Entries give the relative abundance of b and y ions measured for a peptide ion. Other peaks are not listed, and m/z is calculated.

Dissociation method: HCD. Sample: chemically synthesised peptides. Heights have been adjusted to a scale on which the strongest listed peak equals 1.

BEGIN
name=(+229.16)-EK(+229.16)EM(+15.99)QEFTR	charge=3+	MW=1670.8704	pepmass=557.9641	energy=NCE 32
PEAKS
175.119 [0.71] "y1"
276.167 [0.05] "y2"
358.739 [0.19] "b2^2+"
359.213 [0.16] "b1"
496.778 [0.19] "b4^2+"
560.807 [0.21] "b5^2+"
625.329 [1.00] "b6^2+"
657.340 [0.15] "y8^2+"
680.336 [0.13] "y5"
698.863 [0.56] "b7^2+"
749.387 [0.52] "b8^2+"
827.372 [0.08] "y6"
956.414 [0.05] "y7"
END

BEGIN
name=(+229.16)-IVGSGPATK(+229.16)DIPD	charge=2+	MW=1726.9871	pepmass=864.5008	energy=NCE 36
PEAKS
231.098 [0.06] "y2"
343.254 [0.25] "b1"
442.323 [0.11] "b2"
499.344 [0.05] "b3"
586.376 [0.06] "b4"
635.400 [0.04] "b9^2+"
643.398 [0.05] "b5"
692.914 [1.00] "b10^2+"
749.456 [0.23] "b11^2+"
797.982 [0.02] "b12^2+"
811.488 [0.02] "b7"
816.466 [0.02] "y5"
912.535 [0.03] "b8"
917.514 [0.02] "y6"
1085.604 [0.02] "y8"
1142.625 [0.02] "y9"
1286.679 [0.04] "y11"
1385.747 [0.04] "y12"
END

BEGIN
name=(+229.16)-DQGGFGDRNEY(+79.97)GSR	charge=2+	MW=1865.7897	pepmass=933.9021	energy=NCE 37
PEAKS
175.119 [0.49] "y1"
262.151 [0.08] "y2"
319.172 [0.11] "y3"
345.197 [1.00] "b1"
473.256 [0.23] "b2"
481.198 [0.13] "y7^2+"
530.277 [0.11] "b3"
531.762 [0.07] "b8^2+"
562.202 [0.26] "y4"
567.222 [0.03] "y9^2+"
587.299 [0.15] "b4"
588.783 [0.04] "b9^2+"
653.305 [0.05] "b10^2+"
691.245 [0.10] "y5"
697.778 [0.09] "y12^2+"
734.367 [0.16] "b5"
761.807 [0.15] "y13^2+"
791.389 [0.10] "b6"
805.288 [0.23] "y6"
846.846 [0.08] "b13^2+"
906.415 [0.51] "b7"
961.389 [0.32] "y7"
1062.517 [0.04] "b8"
1305.602 [0.08] "b10"
1522.607 [0.08] "y13"
1692.685 [0.05] "b13"
END

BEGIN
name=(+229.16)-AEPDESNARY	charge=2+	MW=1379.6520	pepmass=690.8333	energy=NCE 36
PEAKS
182.081 [0.04] "y1"
301.207 [0.35] "b1"
338.182 [0.04] "y2"
409.219 [0.07] "y3"
430.250 [0.90] "b2"
523.262 [0.02] "y4"
527.303 [0.03] "b3"
600.296 [0.25] "b9^2+"
610.294 [0.31] "y5"
642.330 [0.85] "b4"
739.337 [1.00] "y6"
771.372 [0.41] "b5"
854.364 [0.07] "y7"
858.404 [0.22] "b6"
951.417 [0.99] "y8"
972.447 [0.25] "b7"
1043.484 [0.18] "b8"
1080.459 [0.16] "y9"
END

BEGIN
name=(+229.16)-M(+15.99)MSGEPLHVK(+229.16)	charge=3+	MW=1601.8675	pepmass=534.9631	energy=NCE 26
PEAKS
306.705 [1.00] "y3^2+"
363.247 [0.03] "y4^2+"
376.276 [0.54] "y1"
377.206 [0.01] "b1"
411.774 [0.57] "y5^2+"
475.344 [0.83] "y2"
504.806 [0.01] "y7^2+"
508.246 [0.02] "b2"
548.322 [0.02] "y8^2+"
564.773 [0.54] "b8^2+"
595.278 [0.04] "b3"
612.403 [0.44] "y3"
613.842 [0.02] "y9^2+"
614.307 [0.15] "b9^2+"
652.300 [0.07] "b4"
725.487 [0.06] "y4"
781.342 [0.64] "b5"
822.540 [0.05] "y5"
878.395 [0.02] "b6"
991.479 [0.49] "b7"
END

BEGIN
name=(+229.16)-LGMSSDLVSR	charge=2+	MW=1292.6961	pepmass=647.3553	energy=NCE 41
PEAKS
175.119 [0.45] "y1"
262.151 [0.11] "y2"
343.254 [0.16] "b1"
361.219 [0.05] "y3"
400.276 [0.18] "b2"
474.303 [0.62] "y4"
531.316 [0.15] "b3"
589.330 [0.02] "y5"
618.348 [0.10] "b4"
676.362 [0.02] "y6"
705.380 [0.06] "b5"
763.394 [0.07] "y7"
820.407 [1.00] "b6"
894.435 [0.02] "y8"
933.491 [0.15] "b7"
951.456 [0.16] "y9"
1032.560 [0.03] "b8"
1119.592 [0.08] "b9"
END

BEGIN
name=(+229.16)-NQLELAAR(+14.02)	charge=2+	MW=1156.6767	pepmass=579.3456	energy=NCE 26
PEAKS
189.135 [0.87] "y1"
344.213 [0.34] "b1"
444.293 [0.68] "y4"
472.272 [0.39] "b2"
573.336 [0.25] "y5"
585.356 [0.30] "b3"
686.420 [0.22] "y6"
714.398 [1.00] "b4"
814.478 [0.23] "y7"
827.482 [0.39] "b5"
898.520 [0.52] "b6"
969.557 [0.94] "b7"
END

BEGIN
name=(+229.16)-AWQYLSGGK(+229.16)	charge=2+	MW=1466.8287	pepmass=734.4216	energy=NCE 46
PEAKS
301.207 [1.00] "b1"
376.276 [0.08] "y1"
433.297 [0.08] "y2"
487.287 [0.40] "b2"
490.319 [0.14] "y3"
577.351 [0.19] "y4"
615.345 [0.43] "b3"
690.435 [0.09] "y5"
778.409 [0.13] "b4"
853.498 [0.05] "y6"
891.493 [0.03] "b5"
END

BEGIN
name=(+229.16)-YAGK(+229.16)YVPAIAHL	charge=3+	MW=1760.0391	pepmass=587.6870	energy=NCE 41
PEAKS
269.161 [0.45] "y2"
340.198 [0.08] "y3"
393.234 [0.07] "b1"
439.779 [0.18] "b4^2+"
464.271 [0.04] "b2"
521.310 [0.51] "b5^2+"
570.845 [1.00] "b6^2+"
619.371 [0.08] "b7^2+"
621.372 [0.02] "y6"
649.395 [0.02] "y10^2+"
654.889 [0.69] "b8^2+"
711.431 [0.14] "b9^2+"
720.440 [0.01] "y7"
746.950 [0.05] "b10^2+"
878.550 [0.02] "b4"
883.504 [0.01] "y8"
1041.613 [0.03] "b5"
1140.682 [0.03] "b6"
1308.772 [0.01] "b8"
END

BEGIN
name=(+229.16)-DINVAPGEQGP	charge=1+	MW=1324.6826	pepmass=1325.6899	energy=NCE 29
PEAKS
301.151 [0.02] "y3"
345.197 [0.05] "b1"
458.281 [0.06] "b2"
572.324 [0.15] "b3"
584.267 [0.45] "y6"
655.305 [0.14] "y7"
671.393 [0.40] "b4"
742.430 [1.00] "b5"
839.482 [0.03] "b6"
896.504 [0.03] "b7"
1025.547 [0.14] "b8"
1153.605 [0.14] "b9"
1210.627 [0.09] "b10"
END

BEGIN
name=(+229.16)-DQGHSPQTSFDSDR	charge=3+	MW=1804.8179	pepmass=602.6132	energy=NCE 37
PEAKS
175.119 [0.55] "y1"
290.146 [0.03] "y2"
334.172 [0.64] "b4^2+"
345.197 [0.33] "b1"
377.178 [0.65] "y3"
377.688 [0.58] "b5^2+"
426.214 [0.15] "b6^2+"
473.256 [0.24] "b2"
490.243 [0.11] "b7^2+"
492.205 [0.17] "y4"
526.736 [0.20] "y9^2+"
530.277 [1.00] "b3"
570.252 [0.01] "y10^2+"
667.336 [0.56] "b4"
715.331 [0.02] "b11^2+"
726.305 [0.39] "y6"
754.368 [0.50] "b5"
816.360 [0.03] "b13^2+"
827.353 [0.95] "y7"
955.412 [0.31] "y8"
1052.464 [0.70] "y9"
1139.496 [0.13] "y10"
END

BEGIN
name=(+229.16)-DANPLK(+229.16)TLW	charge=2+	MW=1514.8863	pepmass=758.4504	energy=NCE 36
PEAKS
205.097 [0.06] "y1"
318.181 [0.04] "y2"
345.197 [0.65] "b1"
416.234 [0.39] "b2"
493.815 [0.15] "y6^2+"
530.277 [1.00] "b3"
549.340 [0.77] "b6^2+"
599.863 [0.81] "b7^2+"
627.330 [0.21] "b4"
656.405 [0.50] "b8^2+"
740.414 [0.28] "b5"
776.487 [0.24] "y4"
889.571 [0.04] "y5"
986.624 [0.42] "y6"
1097.672 [0.02] "b6"
1100.667 [0.08] "y7"
1171.704 [0.13] "y8"
END